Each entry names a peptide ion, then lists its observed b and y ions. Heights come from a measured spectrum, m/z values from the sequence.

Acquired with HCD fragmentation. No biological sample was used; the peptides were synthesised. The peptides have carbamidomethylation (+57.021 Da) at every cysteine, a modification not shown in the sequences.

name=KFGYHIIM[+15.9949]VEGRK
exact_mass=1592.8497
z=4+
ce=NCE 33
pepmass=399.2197
m/z	Abund [%]	annotation
147.113	10.8	y1
180.621	11.5	y3++
317.161	14.6	b5++
333.192	15.3	b3
360.235	81.6	y3
366.874	3.7	y9+++
368.195	7.5	y6++
373.703	21.1	b6++
424.737	16.5	y7++
430.245	25.8	b7++
481.279	6.3	y8++
489.278	100.0	y4
496.255	8.7	b4
503.763	7.5	b8++
549.808	8.9	y9++
588.346	54.2	y5
631.340	3.3	y10++
633.314	37.0	b5
659.850	11.9	y11++
735.382	18.9	y6
746.398	16.4	b6
848.466	10.1	y7
961.550	4.2	y8

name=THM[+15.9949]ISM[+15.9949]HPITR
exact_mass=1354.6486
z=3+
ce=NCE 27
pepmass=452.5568
m/z	Abund [%]	annotation
175.119	5.4	y1
239.114	54.7	b2
243.655	41.7	y4++
276.167	7.8	y2
293.636	0.9	b5++
312.185	6.1	y5++
385.703	1.9	y6++
386.149	8.2	b3
389.251	9.8	y3
429.219	11.0	y7++
435.683	9.1	b7++
485.761	12.1	y8++
486.303	100.0	y4
499.233	5.1	b4
559.278	29.0	y9++
586.265	2.8	b5
623.362	10.4	y5
627.808	1.0	y10++
733.301	6.3	b6
770.398	2.1	y6
857.430	7.1	y7
870.360	2.9	b7

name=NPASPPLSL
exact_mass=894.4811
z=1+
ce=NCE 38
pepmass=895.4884
m/z	Abund [%]	annotation
132.102	1.0	y1
212.103	27.9	b2
219.134	7.6	y2
283.140	11.1	b3
332.218	4.0	y3
370.172	4.7	b4
429.271	28.4	y4
526.324	100.0	y5
613.356	1.3	y6
677.362	1.0	b7

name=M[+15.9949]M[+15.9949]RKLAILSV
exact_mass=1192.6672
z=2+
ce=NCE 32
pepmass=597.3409
m/z	Abund [%]	annotation
118.086	19.4	y1
205.118	78.1	y2
318.202	20.0	y3
346.683	13.6	b5++
382.201	33.1	b6++
438.743	100.0	b7++
495.285	43.6	b8++
538.801	19.3	b9++
692.358	19.3	b5
763.395	37.0	b6
876.479	62.2	b7
989.563	18.8	b8

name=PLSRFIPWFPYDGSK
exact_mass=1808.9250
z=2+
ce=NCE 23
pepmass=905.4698
m/z	Abund [%]	annotation
147.113	6.1	y1
234.145	6.2	y2
291.166	77.4	y3
406.193	7.8	y4
454.277	5.2	b4
601.346	5.9	b5
666.309	100.0	y6
714.430	94.4	b6
760.390	5.5	b12++
800.401	4.7	y13++
813.378	23.9	y7
832.417	9.6	b14++
997.562	24.1	b8
1096.510	74.2	y9
1144.630	75.4	b9
1519.773	37.8	b12

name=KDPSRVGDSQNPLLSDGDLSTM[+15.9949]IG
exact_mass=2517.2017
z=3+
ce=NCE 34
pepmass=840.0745
m/z	Abund [%]	annotation
189.123	32.2	y2
244.129	16.9	b2
336.159	15.2	y3
437.206	8.7	y4
535.765	6.9	b10++
592.786	47.8	b11++
641.313	24.9	b12++
683.383	5.6	b6
697.855	56.6	b13++
740.405	8.0	b7
754.397	43.0	b14++
797.913	9.6	b15++
855.426	24.4	b16++
855.432	24.4	b8
883.937	5.0	b17++
941.451	100.0	b18++
997.993	7.7	b19++
1070.522	9.0	b10
1184.565	16.2	b11

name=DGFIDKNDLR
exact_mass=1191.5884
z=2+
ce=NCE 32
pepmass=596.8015
m/z	Abund [%]	annotation
173.056	2.6	b2
175.119	15.4	y1
288.203	100.0	y2
320.124	32.8	b3
323.188	2.5	y5++
380.701	4.6	y6++
403.230	4.0	y3
433.208	4.4	b4
437.243	15.2	y7++
510.777	12.0	y8++
517.273	14.5	y4
539.288	21.8	y9++
548.235	2.9	b5
645.368	26.9	y5
676.330	1.6	b6
760.395	63.4	y6
790.373	5.7	b7
873.479	23.8	y7
905.400	21.3	b8
1018.484	0.8	b9
1020.547	1.6	y8

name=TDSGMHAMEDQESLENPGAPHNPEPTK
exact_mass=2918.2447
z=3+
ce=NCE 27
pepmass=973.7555
m/z	Abund [%]	annotation
147.113	10.7	y1
217.082	6.2	b2
248.160	5.1	y2
345.213	37.1	y3
460.235	35.3	y8++
571.309	37.7	y5
572.791	100.0	y11++
602.224	12.6	b11++
629.235	12.5	b6
629.812	28.9	y12++
666.745	17.6	b12++
685.352	15.3	y6
694.334	10.3	y13++
700.272	20.6	b7
710.261	26.5	b13++
766.803	8.2	b14++
794.392	5.6	y15++
831.312	33.9	b8
831.325	33.9	b15++
858.913	4.3	y16++
888.346	18.0	b16++
919.463	90.9	y8
922.942	5.1	y17++
960.355	11.1	b9
980.456	8.8	y18++
990.500	10.5	y9
1047.522	16.2	y10
1075.382	10.4	b10
1110.497	7.6	y20++
1117.958	5.1	b21++
1144.575	89.5	y11
1146.016	6.8	y21++
1174.979	17.0	b22++
1203.441	13.1	b11
1214.545	12.5	y22++
1258.617	25.9	y12
1288.027	16.4	b24++
1332.483	19.8	b12
1387.660	20.0	y13
1419.515	10.6	b13
1532.599	5.7	b14
1661.642	13.6	b15
1775.685	16.4	b16

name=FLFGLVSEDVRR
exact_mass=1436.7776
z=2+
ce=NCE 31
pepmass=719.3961
m/z	Abund [%]	annotation
175.119	68.2	y1
261.160	71.9	b2
381.199	5.4	y6++
408.228	6.3	b3
430.288	74.3	y3
430.733	8.5	y7++
465.250	27.1	b4
487.275	11.4	y8++
515.786	22.1	y9++
545.315	22.0	y4
578.334	20.0	b5
589.320	100.0	y10++
645.862	25.0	y11++
674.358	9.7	y5
677.402	11.9	b6
761.390	33.1	y6
764.434	5.0	b7
860.458	48.0	y7
973.543	7.7	y8
1008.504	8.7	b9
1030.564	19.8	y9
1177.632	20.5	y10
1263.673	23.2	b11

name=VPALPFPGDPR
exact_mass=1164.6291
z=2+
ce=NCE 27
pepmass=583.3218
m/z	Abund [%]	annotation
175.119	1.7	y1
197.128	3.8	b2
268.166	13.0	b3
272.172	100.0	y2
344.674	0.2	y6++
381.250	15.3	b4
393.201	1.6	y7++
449.743	1.5	y8++
478.302	1.2	b5
533.788	6.7	y10++
541.273	3.9	y5
625.371	4.4	b6
688.341	1.3	y6
785.394	48.1	y7
894.472	40.5	b9
898.478	2.5	y8
969.515	5.9	y9
1066.568	1.0	y10